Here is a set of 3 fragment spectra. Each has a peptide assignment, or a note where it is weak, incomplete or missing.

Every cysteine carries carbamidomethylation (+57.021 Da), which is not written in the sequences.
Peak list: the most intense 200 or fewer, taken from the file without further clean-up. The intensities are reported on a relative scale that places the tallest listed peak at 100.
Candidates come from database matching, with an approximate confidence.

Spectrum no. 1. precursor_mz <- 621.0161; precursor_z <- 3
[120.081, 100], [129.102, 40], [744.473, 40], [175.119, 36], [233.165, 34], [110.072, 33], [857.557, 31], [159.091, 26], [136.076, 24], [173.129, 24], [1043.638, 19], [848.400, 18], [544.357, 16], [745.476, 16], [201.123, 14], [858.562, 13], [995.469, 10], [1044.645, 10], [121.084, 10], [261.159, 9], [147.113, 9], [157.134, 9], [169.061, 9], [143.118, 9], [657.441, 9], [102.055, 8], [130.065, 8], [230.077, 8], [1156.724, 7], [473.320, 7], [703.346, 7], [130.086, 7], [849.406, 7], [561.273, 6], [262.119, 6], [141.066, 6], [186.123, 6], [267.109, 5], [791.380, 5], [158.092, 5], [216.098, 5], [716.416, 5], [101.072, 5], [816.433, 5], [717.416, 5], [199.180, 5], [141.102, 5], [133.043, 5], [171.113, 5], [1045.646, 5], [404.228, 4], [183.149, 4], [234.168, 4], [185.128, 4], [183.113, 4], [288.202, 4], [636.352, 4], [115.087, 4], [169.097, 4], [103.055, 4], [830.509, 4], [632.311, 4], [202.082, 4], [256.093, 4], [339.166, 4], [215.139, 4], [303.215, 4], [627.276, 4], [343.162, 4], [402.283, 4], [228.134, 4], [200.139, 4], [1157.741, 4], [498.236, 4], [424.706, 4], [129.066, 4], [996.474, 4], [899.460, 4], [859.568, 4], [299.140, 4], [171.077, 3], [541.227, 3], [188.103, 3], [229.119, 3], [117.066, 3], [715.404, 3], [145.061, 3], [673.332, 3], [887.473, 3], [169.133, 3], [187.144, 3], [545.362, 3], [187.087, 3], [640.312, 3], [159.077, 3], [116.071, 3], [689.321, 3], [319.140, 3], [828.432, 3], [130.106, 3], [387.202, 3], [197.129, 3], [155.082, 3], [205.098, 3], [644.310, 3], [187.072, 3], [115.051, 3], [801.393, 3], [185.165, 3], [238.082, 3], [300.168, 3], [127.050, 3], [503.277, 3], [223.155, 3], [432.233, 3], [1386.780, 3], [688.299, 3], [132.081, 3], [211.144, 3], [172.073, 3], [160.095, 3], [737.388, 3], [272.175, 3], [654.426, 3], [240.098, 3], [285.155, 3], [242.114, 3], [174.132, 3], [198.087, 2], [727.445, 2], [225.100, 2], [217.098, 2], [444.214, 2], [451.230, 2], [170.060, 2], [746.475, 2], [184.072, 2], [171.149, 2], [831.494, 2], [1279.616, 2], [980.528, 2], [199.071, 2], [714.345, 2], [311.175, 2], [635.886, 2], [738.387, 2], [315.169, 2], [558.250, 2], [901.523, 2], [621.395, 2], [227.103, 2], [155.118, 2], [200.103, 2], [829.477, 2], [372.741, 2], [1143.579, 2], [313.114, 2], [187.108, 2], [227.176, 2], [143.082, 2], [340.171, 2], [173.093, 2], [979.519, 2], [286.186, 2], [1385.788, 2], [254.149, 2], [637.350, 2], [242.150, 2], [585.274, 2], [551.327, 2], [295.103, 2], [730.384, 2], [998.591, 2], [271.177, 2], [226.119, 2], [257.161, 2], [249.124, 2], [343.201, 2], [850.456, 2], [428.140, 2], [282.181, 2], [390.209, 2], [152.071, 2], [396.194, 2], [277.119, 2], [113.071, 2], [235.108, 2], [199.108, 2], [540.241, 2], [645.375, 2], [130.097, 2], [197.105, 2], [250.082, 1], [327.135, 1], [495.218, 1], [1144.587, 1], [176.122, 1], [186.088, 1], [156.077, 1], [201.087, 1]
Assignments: {"175.119": "y1", "303.215": "y2", "402.283": "y3", "473.320": "y4", "544.357": "y5", "657.441": "y6", "744.473": "y7", "372.741": "y7++", "857.557": "y8", "1043.638": "y9", "1156.724": "y10", "635.886": "y11++", "1385.788": "y12", "261.159": "b2", "158.092": "y1-NH3", "286.186": "y2-NH3", "727.445": "y7-NH3", "688.299": "b6-NH3", "233.165": "a2", "115.087": "int. AA-CO", "143.082": "int. AA", "143.118": "int. AV-CO", "157.134": "int. LA-CO", "171.113": "int. AV", "173.129": "int. IS-CO", "183.113": "int. IS-H2O", "185.128": "int. LA", "188.103": "int. NT-CO", "198.087": "int. NT-H2O", "200.139": "int. NL-CO", "201.123": "int. IS", "202.082": "int. N[Deamidated]N-CO", "216.098": "int. NT", "228.134": "int. NL", "230.077": "int. N[Deamidated]N", "242.150": "int. AAV", "262.119": "int. FN", "272.175": "int. LW-CO", "300.168": "int. LW", "343.162": "int. N[Deamidated]NL", "387.202": "int. WIS", "120.081": "immonium F", "159.091": "immonium W", "121.084": "immonium F M+1", "160.095": "immonium W M+1", "174.132": "int. IS-CO M+1", "176.122": "y1 M+1", "234.168": "a2 M+1", "545.362": "y5 M+1", "745.476": "y7 M+1", "746.475": "y7 M+2", "858.562": "y8 M+1", "859.568": "y8 M+2", "1044.645": "y9 M+1", "1045.646": "y9 M+2", "1386.780": "y12 M+1"}
Best candidate: IFNTN[Deamidated]NLWISLAAVKR (prob. 35%); alternatively IFNTNN[Deamidated]LWISLAAVKR (prob. 30%); alternatively IFN[Deamidated]TNNLWISLAAVKR (prob. 30%)
These differ only in where the modification sits.

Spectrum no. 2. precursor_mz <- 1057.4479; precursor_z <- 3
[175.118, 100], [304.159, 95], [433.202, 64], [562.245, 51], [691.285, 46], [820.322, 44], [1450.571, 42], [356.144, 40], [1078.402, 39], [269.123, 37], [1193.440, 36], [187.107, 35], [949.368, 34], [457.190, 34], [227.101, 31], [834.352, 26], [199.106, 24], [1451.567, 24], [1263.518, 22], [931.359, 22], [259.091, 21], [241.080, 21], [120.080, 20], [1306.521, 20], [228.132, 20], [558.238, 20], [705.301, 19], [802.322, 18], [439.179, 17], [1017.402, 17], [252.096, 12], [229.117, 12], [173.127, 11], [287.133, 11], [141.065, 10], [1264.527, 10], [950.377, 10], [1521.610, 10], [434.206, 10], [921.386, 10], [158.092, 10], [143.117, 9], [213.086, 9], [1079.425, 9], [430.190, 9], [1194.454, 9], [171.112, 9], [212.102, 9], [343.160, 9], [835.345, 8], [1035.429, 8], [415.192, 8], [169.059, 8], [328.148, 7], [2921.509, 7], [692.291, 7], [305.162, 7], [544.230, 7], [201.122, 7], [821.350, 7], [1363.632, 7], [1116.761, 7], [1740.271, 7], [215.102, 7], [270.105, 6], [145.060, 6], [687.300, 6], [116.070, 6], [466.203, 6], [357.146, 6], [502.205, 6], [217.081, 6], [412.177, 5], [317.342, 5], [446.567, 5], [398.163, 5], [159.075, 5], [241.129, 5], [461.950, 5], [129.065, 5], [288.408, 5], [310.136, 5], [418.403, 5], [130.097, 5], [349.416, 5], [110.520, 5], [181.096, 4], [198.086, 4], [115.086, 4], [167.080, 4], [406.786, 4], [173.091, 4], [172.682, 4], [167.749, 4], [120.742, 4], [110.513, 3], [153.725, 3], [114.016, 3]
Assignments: {"175.118": "y1", "304.159": "y2", "433.202": "y3", "562.245": "y4", "691.285": "y5", "820.322": "y6", "949.368": "y7", "1078.402": "y8", "1193.440": "y9", "1306.521": "y10", "1450.571": "y12", "1521.610": "y13", "199.106": "b2", "328.148": "b3", "457.190": "b4", "558.238": "b5", "705.301": "b6", "834.352": "b7", "921.386": "b8", "1035.429": "b10", "1263.518": "b12", "158.092": "y1-NH3", "287.133": "y2-NH3", "415.192": "y3-H2O", "544.230": "y4-H2O", "802.322": "y6-H2O", "931.359": "y7-H2O", "181.096": "b2-H2O", "310.136": "b3-H2O", "439.179": "b4-H2O", "687.300": "b6-H2O", "1017.402": "b10-H2O", "171.112": "a2", "129.065": "int. AG", "141.065": "int. GT-H2O", "145.060": "int. SG", "159.075": "int. GT", "173.091": "int. TA", "173.127": "int. SL-CO", "187.107": "int. DV-CO", "201.122": "int. SL", "215.102": "int. DV", "217.081": "int. ES", "227.101": "int. PE", "228.132": "int. VQ", "229.117": "int. LD", "241.080": "int. EE-H2O", "259.091": "int. EE", "343.160": "int. DVQ", "356.144": "int. PEE", "120.080": "immonium F", "305.162": "y2 M+1", "357.146": "int. PEE M+1", "434.206": "y3 M+1", "692.291": "y5 M+1", "950.377": "y7 M+1", "1264.527": "b12 M+1", "1451.567": "y12 M+1"}
Best candidate: TPEETFESGGLDVQGTAGSLDEEEEEEER with an M+1 precursor (prob. 90%)

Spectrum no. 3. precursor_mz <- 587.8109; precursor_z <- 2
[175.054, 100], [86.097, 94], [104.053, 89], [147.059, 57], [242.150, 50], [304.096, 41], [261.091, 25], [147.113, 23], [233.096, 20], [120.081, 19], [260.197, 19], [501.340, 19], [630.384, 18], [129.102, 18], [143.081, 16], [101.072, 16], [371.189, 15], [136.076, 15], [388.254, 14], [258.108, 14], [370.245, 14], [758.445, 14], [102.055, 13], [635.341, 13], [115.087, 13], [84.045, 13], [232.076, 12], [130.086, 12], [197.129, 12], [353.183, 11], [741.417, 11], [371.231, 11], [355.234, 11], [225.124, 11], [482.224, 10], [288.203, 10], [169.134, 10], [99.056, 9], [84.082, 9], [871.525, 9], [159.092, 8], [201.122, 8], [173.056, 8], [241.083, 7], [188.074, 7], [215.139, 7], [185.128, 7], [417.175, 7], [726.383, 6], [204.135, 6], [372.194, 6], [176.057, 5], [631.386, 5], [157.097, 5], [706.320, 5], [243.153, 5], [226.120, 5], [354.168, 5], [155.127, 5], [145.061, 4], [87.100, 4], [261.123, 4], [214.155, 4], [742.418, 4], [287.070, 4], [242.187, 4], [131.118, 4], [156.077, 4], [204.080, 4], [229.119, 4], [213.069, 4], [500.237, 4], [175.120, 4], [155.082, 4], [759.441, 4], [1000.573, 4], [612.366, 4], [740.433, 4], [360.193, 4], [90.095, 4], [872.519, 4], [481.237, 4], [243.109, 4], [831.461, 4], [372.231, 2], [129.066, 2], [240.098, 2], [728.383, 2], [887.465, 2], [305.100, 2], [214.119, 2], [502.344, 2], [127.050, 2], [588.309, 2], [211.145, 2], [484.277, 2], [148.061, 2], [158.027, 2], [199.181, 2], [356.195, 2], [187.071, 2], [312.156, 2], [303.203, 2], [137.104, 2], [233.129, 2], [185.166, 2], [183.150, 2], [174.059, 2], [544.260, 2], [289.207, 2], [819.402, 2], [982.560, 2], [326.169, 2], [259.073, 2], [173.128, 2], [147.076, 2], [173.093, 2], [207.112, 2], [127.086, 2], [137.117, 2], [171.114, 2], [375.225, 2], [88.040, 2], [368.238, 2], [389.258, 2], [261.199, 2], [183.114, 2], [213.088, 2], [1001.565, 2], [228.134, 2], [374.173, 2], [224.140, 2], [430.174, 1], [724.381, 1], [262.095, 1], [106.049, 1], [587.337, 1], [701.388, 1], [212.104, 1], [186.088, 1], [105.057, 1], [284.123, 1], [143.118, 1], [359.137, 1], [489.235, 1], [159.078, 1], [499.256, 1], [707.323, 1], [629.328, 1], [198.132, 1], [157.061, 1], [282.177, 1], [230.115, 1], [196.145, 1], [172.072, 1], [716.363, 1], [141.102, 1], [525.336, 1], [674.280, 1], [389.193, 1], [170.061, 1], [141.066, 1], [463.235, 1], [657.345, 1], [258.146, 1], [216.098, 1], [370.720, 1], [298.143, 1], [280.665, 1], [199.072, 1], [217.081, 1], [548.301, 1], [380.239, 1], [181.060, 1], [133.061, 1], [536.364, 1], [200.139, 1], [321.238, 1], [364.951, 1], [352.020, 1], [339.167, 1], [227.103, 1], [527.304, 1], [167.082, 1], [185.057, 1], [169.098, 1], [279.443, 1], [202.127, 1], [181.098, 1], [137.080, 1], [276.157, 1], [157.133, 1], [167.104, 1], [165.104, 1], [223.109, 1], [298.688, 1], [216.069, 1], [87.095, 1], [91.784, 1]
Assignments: {"147.113": "y1", "260.197": "y2", "388.254": "y3", "501.340": "y4", "630.384": "y5", "758.445": "y6", "871.525": "y7", "1000.573": "y8", "175.054": "b1", "304.096": "b2", "674.280": "b5", "129.102": "y1-H2O", "130.086": "y1-NH3", "242.187": "y2-H2O", "370.245": "y3-H2O", "371.231": "y3-NH3", "612.366": "y5-H2O", "740.433": "y6-H2O", "741.417": "y6-NH3", "370.720": "y6-H2O++", "982.560": "y8-H2O", "147.059": "a1", "214.155": "int. LQ-CO", "230.115": "int. QE-CO", "240.098": "int. QE-H2O", "242.150": "int. LQ", "258.108": "int. QE", "355.234": "int. IQL", "484.277": "int. LQEI", "500.237": "int. ELQE", "84.045": "immonium E-H2O", "84.082": "immonium K-NH3", "86.097": "immonium L/I", "101.072": "immonium Q", "102.055": "immonium E", "104.053": "immonium M", "87.100": "immonium L/I M+1", "105.057": "immonium M M+1", "148.061": "a1 M+1", "176.057": "b1 M+1", "243.153": "int. LQ M+1", "261.199": "y2 M+1", "305.100": "b2 M+1", "389.258": "y3 M+1", "502.344": "y4 M+1", "631.386": "y5 M+1", "742.418": "y6-NH3 M+1"}
Best candidate: [Carbamyl]-MELQEIQLK (prob. 50%); alternatively [Carbamyl]-MEIQEIQLK (prob. 50%)
These differ only by I and L, which have the same mass.

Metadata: Species of origin: Homo sapiens. The protease used was trypsin. Fragmentation = HCD.